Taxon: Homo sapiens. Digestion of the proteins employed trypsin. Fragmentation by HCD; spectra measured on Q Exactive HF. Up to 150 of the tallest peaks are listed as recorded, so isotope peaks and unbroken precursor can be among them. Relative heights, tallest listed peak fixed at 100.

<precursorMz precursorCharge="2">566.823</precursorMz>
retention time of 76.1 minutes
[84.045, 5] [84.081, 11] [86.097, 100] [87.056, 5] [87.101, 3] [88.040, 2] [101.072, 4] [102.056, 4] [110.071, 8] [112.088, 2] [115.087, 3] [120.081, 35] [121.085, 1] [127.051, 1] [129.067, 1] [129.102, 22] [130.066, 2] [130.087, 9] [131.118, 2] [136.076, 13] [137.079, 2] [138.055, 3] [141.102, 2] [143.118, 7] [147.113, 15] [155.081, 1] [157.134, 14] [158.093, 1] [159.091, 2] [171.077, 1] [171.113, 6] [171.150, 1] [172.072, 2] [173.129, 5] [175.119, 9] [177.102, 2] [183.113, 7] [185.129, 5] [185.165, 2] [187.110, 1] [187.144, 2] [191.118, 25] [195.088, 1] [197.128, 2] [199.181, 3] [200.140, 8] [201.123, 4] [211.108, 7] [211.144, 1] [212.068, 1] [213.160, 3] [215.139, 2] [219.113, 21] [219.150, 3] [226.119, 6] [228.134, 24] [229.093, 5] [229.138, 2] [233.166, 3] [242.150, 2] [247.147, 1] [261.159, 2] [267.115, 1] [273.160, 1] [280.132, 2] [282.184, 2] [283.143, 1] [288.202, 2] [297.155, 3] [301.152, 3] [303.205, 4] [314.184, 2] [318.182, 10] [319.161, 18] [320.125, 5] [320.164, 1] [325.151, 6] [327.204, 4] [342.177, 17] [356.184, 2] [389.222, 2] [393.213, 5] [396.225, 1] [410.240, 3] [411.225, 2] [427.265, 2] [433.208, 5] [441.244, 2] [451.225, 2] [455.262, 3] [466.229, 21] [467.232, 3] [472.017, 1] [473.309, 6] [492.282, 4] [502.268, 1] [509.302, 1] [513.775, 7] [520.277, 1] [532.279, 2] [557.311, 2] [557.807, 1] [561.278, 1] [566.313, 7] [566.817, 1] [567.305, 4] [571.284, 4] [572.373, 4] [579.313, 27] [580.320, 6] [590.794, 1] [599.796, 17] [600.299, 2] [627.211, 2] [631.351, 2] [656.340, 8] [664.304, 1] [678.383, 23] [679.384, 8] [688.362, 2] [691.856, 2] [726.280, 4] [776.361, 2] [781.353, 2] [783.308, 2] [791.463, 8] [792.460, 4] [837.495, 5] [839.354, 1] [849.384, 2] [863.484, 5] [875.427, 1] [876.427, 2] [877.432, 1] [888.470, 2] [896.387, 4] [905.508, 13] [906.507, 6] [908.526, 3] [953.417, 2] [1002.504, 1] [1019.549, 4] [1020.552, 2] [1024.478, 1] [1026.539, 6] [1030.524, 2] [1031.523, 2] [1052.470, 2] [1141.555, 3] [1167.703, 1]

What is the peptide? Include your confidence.
LNNLVLFD(cam)K (confidence 90%)

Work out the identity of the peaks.
- 86.097: Imm-L/I
- 120.081: Imm-F
- 579.313: y4
- 228.134: b2
- 678.383: y5
- 129.102: y1-18
- 466.229: y3
- 319.161: y2
- 342.177: b3
- 147.113: y1
- 905.508: y7
- 84.081: Imm-K-17
- 130.087: y1-17
- 791.463: y6
- 200.140: a2
- 679.384: y5 13C
- 211.108: b2-17
- 906.507: y7 13C
- 473.309: int. LVLF
- 325.151: b3-17
- 580.320: y4 13C
- 229.093: int. NN
- 87.056: Imm-N
- 320.125: int. FD(cam)
- 433.208: int. LFD(cam)
- 1019.549: y8
- 327.204: int. NLV
- 792.460: y6 13C
- 87.101: Imm-L/I 13C
- 301.152: y2-18
- 467.232: y3 13C
- 455.262: b4
- 213.160: int. LV
- 233.166: int. LF-28
- 1020.552: y8 13C
- 185.165: int. LV-28
- 229.138: b2 13C
- 314.184: a3
- 427.265: a4
- 532.279: int. VLFD(cam)
- 261.159: int. LF
- 441.244: int. NNLV
- 320.164: y2 13C
- 121.085: Imm-F 13C

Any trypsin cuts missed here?
No site was missed.